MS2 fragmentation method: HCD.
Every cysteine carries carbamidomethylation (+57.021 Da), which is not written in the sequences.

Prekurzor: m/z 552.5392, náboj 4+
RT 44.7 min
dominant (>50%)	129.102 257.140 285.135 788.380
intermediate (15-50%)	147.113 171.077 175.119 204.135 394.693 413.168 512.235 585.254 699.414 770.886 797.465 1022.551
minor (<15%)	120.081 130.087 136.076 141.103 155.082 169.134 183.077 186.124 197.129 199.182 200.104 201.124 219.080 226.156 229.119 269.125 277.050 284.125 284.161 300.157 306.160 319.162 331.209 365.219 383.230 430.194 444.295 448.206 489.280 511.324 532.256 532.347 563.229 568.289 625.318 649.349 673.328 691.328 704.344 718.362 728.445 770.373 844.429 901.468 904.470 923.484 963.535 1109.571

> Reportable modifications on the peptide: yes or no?
Yes, the peptide is modified: deamidation on N18.

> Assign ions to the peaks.
- 129.10: y1-H2O
- 285.14: b2
- 788.38: y7
- 257.14: a2
- 204.14: y2
- 147.11: y1
- 413.17: internal-PGEE
- 512.24: internal-PGEEV
- 585.25: internal-PKDEN[+0.9840]
- 394.69: y7^2+
- 130.09: y1-NH3
- 169.13: internal-PV-CO
- 284.13: internal-PGE
- 201.12: internal-EV-CO
- 226.16: internal-KP
- 229.12: internal-EV
- 563.23: y5
- 383.23: internal-PVSV
- 120.08: immonium F
- 691.33: y6
- 319.16: y3
- 568.29: b5
- 770.37: y7-H2O
- 904.47: y17-H2O^2+
- 197.13: internal-PV
- 448.21: y4
- 511.32: internal-PVSVK
- 186.12: y2-H2O
- 901.47: y8
- 649.35: b6-H2O
- 625.32: internal-PGEEVI
- 284.16: internal-PVS
- 155.08: internal-PG
- 430.19: y4-H2O

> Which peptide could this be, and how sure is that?
HFPVSVKPGEEVIPKDEN[+0.9840]GK
Confidence in the match: 99%
Close rivals: none

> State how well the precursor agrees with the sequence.
Since the calculated m/z is 552.5390, the error works out to +0.3 ppm.